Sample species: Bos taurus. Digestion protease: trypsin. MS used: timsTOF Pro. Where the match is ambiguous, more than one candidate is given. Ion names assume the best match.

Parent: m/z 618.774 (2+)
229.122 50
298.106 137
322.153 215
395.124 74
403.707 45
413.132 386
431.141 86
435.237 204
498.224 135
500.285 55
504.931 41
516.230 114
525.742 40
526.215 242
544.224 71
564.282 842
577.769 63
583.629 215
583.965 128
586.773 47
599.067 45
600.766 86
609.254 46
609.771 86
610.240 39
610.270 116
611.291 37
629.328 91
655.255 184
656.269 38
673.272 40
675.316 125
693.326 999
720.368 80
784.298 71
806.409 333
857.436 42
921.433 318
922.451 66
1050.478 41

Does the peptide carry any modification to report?
Yes, it is modified: oxidation on M9.

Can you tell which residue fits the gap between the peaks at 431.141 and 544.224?
Taking the difference yields 113.083, in agreement with leucine or isoleucine (L/I), residue mass 113.084.

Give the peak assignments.
| m/z | ion |
|---|---|
| 322.153 | y2 +M[Oxidation]R |
| 435.237 | y3 +L |
| 564.282 | y4 +E |
| 693.326 | y5 +E |
| 806.409 | y6 +L |
| 403.707 | y6++ |
| 921.433 | y7 +D |
| 1050.478 | y8 +E |
| 525.742 | y8++ |
| 431.141 | b4 |
| 544.224 | b5 +L |
| 673.272 | b6 +E |
| 500.285 | y4-CH4SO |
| 629.328 | y5-CH4SO |
| 675.316 | y5-H2O |
| 857.436 | y7-CH4SO |
| 298.106 | b3-H2O |
| 413.132 | b4-H2O |
| 526.215 | b5-H2O |
| 655.255 | b6-H2O |
| 784.298 | b7-H2O |
| 516.230 | a5 |
| 586.773 | precursor-CH4SO++ |
| 609.771 | precursor-H2O++ |
| 610.270 | precursor-H2O++ iso1 |

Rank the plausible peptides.
EGEDLEELM[Oxidation]R
ID confidence: 99%